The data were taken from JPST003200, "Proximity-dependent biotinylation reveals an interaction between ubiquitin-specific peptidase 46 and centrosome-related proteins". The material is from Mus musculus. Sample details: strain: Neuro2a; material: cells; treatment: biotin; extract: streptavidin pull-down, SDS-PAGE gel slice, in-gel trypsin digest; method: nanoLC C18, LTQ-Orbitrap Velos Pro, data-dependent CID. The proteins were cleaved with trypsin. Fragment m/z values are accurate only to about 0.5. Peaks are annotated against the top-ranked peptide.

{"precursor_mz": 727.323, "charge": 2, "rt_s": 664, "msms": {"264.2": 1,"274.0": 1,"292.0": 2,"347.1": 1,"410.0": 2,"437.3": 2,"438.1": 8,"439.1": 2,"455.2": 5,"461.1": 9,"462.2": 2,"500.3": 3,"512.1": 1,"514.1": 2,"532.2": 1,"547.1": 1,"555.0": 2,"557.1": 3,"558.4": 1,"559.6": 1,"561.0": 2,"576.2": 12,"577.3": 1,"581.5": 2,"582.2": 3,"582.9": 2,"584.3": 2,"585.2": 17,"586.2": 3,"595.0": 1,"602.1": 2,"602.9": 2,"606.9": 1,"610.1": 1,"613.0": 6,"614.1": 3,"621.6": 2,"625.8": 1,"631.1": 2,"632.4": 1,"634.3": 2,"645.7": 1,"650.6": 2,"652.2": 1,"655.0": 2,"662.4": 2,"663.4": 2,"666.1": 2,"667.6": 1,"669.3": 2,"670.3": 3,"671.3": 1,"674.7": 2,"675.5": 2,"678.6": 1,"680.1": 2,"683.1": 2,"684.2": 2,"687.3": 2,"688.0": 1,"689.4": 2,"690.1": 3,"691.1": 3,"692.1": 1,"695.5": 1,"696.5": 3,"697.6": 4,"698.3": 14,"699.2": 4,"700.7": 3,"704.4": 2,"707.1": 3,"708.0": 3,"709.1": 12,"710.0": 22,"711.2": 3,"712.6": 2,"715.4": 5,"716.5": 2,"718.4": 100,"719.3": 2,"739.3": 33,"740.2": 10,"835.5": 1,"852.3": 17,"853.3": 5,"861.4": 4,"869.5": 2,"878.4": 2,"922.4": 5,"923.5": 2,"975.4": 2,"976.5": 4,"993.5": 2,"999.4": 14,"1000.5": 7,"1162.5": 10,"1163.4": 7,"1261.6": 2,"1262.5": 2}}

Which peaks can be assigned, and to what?
b2 at 292.0, b3-NH3 at 438.1, b3-NH3 isotope at 439.1, b3 at 455.2, y4 at 461.1, y4 isotope at 462.2, y8++ at 500.3, y5 at 576.2, y5 isotope at 577.3, b4-NH3 at 585.2, b4-NH3 isotope at 586.2, b5-NH3 at 698.3, b5-NH3 isotope at 699.2, b5 at 715.4, b5 isotope at 716.5, precursor-H2O++ at 718.4, y6 at 739.3, y6 isotope at 740.2, y7 at 852.3, y7 isotope at 853.3, b6-NH3 at 861.4, b6 at 878.4, b7-H2O at 975.4, b7-NH3 at 976.5, y8 at 999.4, y8 isotope at 1000.5, y9 at 1162.5, y9 isotope at 1163.4, b10-H2O at 1261.6

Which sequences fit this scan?
QYYFIYDNGDR (0.99)

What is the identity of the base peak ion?
It is precursor-H2O++ at m/z 718.4: the whole peptide after loss of water.

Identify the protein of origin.
Tip-associated protein (Nxf3, Q4ZGD9), residues 325 to 335.

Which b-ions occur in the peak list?
b2, b3, b5 and b6.

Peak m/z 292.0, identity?
Peak at m/z 292.0, assigned b2: the first 2 residues (QY), charge 1+.